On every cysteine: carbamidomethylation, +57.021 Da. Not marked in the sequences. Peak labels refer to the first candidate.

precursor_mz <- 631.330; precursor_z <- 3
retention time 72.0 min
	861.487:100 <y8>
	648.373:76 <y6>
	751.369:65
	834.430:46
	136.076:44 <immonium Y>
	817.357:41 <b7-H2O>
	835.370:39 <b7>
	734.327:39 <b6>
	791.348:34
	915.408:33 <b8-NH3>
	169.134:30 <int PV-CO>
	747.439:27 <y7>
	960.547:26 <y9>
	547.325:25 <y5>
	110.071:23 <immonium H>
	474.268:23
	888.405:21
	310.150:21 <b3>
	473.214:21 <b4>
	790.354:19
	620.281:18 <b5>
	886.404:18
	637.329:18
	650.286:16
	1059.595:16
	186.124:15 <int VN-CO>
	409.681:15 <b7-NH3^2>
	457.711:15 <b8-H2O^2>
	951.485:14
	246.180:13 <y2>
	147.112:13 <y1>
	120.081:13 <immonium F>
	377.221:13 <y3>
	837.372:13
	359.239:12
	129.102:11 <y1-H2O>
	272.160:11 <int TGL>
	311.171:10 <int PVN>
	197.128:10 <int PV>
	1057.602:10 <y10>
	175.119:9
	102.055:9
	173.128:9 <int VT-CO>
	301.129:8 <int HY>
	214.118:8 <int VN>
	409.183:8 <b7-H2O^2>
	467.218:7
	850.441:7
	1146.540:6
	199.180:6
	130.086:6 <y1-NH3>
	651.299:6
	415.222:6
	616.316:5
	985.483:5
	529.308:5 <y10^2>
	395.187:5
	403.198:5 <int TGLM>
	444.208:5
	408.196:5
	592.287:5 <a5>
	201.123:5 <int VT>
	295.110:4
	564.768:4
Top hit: TAHYFNTPVNVTGLMVK
Assignment confidence: 99%
Other possibilities: none close
Chemical formula: C86H134N22O24S; Theoretical neutral mass: 1890.9662 Da; Bond coverage: 13 of 16; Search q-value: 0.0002; Source protein: Male fertility factor kl3 (kl-3, A8Y5B7); Residues: 400-416; Taxon: Drosophila melanogaster; Neutral mass: 1890.968 Da
Likely also present: M[Oxidation]FLNQYETVNYDALR, charge 3, m/z 631.63; its peaks: y1 175.119; b2 295.110; y3 359.239; b3 408.196; y4 474.268; y5 637.329; y6 751.369; y7 850.441; y8 951.485

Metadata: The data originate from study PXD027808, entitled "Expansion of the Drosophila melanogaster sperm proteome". This one is from Drosophila melanogaster. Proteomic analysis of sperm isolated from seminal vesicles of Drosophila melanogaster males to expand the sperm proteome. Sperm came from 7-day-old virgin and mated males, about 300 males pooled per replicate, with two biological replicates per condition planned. The sample: strain: w1118; material: sperm from seminal vesicles; time: 7 days old; medium: cornmeal medium. Proteins were digested with trypsin. What were the spectra measured on? Q Exactive.